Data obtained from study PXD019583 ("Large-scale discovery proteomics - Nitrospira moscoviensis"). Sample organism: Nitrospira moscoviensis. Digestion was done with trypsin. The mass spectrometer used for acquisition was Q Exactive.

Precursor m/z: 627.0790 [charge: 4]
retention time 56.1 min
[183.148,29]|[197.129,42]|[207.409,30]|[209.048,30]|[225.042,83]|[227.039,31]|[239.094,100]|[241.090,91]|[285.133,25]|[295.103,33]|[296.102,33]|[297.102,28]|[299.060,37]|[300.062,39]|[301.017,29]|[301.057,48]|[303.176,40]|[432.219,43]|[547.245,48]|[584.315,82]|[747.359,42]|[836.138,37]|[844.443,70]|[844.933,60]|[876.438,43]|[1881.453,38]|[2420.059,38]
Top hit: LKLDFHPHRPLLSGM(+15.99)SLDEQR
Confidence in the match: high, 90%
Elemental formula: C110H177N33O32S; Monoisotopic mass: 2504.2958 Da; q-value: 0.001; Taxon: Nitrospira moscoviensis; Measured neutral mass: 2504.287 Da
Annotated peaks: 303.18 y2 | 432.22 y3 | 547.25 y4 | 747.36 y6 | 844.44 y15-CH4SO++ | 876.44 y15++